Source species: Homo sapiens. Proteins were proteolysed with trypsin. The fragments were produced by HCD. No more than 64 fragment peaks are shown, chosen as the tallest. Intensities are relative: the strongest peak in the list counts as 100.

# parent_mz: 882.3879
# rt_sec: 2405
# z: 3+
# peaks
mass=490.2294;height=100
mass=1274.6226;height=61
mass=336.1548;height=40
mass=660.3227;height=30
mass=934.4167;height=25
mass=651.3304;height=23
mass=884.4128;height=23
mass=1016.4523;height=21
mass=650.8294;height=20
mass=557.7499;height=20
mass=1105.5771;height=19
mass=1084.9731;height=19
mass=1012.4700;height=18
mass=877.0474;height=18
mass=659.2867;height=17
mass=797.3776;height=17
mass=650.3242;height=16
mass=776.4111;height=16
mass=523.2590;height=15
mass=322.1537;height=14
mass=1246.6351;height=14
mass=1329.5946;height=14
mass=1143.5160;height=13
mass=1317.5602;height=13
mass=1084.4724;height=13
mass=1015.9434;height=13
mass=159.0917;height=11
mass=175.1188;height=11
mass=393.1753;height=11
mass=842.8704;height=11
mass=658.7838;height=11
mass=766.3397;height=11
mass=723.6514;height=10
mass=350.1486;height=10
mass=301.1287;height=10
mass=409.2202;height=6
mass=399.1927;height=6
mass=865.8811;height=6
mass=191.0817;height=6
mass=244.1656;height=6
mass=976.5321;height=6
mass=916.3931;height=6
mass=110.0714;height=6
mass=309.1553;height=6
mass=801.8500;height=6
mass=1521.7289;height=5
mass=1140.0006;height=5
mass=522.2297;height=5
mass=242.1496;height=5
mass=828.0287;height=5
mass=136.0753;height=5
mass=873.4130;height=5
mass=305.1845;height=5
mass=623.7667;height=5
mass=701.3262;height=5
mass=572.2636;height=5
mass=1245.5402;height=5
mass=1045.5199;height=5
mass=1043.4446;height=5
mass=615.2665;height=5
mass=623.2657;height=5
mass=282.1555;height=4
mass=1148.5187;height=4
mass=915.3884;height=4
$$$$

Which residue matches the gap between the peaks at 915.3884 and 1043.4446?
A residue mass of 128.0586, that of glutamine (Q), matches the observed gap of 128.0562.

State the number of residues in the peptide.
Length: 20 residues.

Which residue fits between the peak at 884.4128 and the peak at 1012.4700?
The residue mass of glutamine (Q) is 128.0586, which matches the gap of 128.0572.

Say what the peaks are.
| m/z | ion |
|---|---|
| 175.1188 | y1+ +R |
| 409.2202 | y3+ +AY |
| 523.2590 | y4+ +N |
| 660.3227 | y5+ +H |
| 797.3776 | y6+ +H |
| 399.1927 | y6++ |
| 884.4128 | y7+ +S |
| 1012.4700 | y8+ +Q |
| 1143.5160 | y9+ +M |
| 572.2636 | y9++ |
| 1329.5946 | y10+ +W |
| 766.3397 | y12++ +MA |
| 801.8500 | y13++ +A |
| 865.8811 | y14++ +Q |
| 934.4167 | y15++ +H |
| 1015.9434 | y16++ +Y |
| 1084.4724 | y17++ +H |
| 1148.5187 | y18++ +Q |
| 828.0287 | y19+++ +W |
| 350.1486 | b2+ +YW |
| 615.2665 | b4+ +QH |
| 915.3884 | b6+ +YH |
| 1043.4446 | b7+ +Q |
| 522.2297 | b7++ |
| 557.7499 | b8++ +A |
| 1245.5402 | b9+ +M |
| 623.2657 | b9++ |
| 658.7838 | b10++ +A |
| 1140.0006 | y18-NH3++ |
| 916.3931 | b14-NH3++ |
| 322.1537 | a2+ |
| 301.1287 | int. HY |
| 110.0714 | imm. H |
| 136.0753 | imm. Y |
| 159.0917 | imm. W |
| 623.7667 | b9++ M+1 |
| 659.2867 | b10++ M+1 |
| 1016.4523 | y16++ M+1 |
| 1084.9731 | y17++ M+1 |

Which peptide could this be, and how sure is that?
#1 YWQHYHQAMAWMQSHHNAYR (prob. 0.99)